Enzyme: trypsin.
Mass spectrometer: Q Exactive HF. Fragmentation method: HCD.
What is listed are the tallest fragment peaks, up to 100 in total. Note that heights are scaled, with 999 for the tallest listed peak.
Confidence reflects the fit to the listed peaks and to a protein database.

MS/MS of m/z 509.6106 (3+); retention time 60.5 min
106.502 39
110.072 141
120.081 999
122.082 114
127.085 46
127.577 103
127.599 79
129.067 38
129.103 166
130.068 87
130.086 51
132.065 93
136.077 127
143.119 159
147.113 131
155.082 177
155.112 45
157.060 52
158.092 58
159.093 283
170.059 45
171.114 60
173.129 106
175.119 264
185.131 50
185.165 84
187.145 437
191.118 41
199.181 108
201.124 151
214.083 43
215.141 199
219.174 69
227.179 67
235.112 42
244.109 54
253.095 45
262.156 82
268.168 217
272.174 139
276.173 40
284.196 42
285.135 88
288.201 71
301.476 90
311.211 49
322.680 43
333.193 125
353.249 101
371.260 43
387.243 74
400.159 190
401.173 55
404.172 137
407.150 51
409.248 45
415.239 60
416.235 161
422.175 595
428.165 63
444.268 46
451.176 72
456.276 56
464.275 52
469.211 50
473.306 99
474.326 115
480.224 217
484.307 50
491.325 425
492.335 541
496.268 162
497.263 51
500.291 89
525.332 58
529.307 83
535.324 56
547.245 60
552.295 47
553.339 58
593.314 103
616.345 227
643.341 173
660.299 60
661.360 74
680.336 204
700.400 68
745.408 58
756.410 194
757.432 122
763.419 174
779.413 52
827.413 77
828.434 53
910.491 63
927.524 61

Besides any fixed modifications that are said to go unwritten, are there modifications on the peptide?
Yes; oxidation on M11.

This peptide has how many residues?
It contains 14 residues.

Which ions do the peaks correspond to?
175.119 y(1), 262.156 y(2), 333.193 y(3), 480.224 y(4), 593.314 y(5), 680.336 y(6), 827.413 y(7), 215.141 b(2), 553.339 b(6), 700.400 b(7), 158.092 y(1)-NH3, 616.345 y(6)-CH4SO, 763.419 y(7)-CH4SO, 268.168 b(3)-H2O, 535.324 b(6)-H2O, 187.145 a(2), 415.239 int(PGLF), 120.081 Imm-F

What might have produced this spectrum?
TLAPGLFFSLM[Oxidation]ASR
Match confidence: confident
Could also be: none

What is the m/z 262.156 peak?
Ion: y(2). m/z: 262.156. Corresponds to the last 2 residues (SR), charge 1+.

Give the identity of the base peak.
The signal at m/z 120.081 corresponds to Imm-F, namely the immonium ion of phenylalanine.

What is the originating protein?
Dehydrogenase/reductase SDR family member 7B (DHRS7B, Q6IAN0), residues 302 to 315.

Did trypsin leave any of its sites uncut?
Count: 0.